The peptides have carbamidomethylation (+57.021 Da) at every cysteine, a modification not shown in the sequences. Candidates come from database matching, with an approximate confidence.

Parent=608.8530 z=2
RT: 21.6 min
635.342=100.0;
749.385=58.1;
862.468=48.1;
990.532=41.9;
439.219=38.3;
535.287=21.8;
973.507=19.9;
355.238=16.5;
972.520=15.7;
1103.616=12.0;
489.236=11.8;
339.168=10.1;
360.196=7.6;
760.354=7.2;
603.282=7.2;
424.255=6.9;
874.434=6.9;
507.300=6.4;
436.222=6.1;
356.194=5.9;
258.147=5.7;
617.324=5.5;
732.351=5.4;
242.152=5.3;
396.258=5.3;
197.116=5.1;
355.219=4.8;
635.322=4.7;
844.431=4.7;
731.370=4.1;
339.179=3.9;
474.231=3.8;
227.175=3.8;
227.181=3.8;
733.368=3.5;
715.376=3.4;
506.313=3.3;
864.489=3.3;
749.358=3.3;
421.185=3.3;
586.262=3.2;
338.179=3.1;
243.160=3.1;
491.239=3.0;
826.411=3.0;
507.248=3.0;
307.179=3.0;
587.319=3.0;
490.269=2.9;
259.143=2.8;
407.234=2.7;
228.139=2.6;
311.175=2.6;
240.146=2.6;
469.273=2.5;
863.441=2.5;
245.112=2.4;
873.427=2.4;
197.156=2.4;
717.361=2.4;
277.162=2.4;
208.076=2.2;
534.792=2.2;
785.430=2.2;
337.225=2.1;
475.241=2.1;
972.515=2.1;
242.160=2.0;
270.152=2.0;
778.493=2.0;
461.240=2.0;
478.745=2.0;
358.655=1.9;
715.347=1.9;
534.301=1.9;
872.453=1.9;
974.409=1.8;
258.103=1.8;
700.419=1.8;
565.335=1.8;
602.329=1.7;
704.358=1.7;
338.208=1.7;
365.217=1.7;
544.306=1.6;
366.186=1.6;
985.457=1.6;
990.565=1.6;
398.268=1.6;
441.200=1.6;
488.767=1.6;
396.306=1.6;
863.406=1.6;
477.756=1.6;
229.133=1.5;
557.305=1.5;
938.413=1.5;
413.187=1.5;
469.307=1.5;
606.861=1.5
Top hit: LLQLNPVYEK
Chance of being right: 99%
Modified residues: none
Formula: C57H93N13O16
Theoretical neutral mass: 1215.6863 Da
Precursor mass error: +4.2 ppm
From protein: Uncharacterized protein (PBANKA_1034500, A0A509ANQ5)
Position in protein: 67-76
Protein's organism: Plasmodium berghei
Neutral mass: 1215.691 Da
Annotation:
635.342 y5
749.385 y6
862.468 y7
990.532 y8
439.219 y3
973.507 y8-NH3
355.238 b3
1103.616 y9
489.236 int. PVYE
360.196 int. PVY
424.255 int. LNPV
356.194 int. QLN
258.147 y2-H2O
617.324 y5-H2O
732.351 y6-NH3
242.152 int. LQ
731.370 y6-H2O
227.175 b2
337.225 b3-H2O
972.515 y8-H2O
778.493 b7
565.335 b5-NH3
338.208 b3-NH3
366.186 y6-H2O²⁺

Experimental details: Digest: trypsin. The spectra were recorded on timsTOF Pro.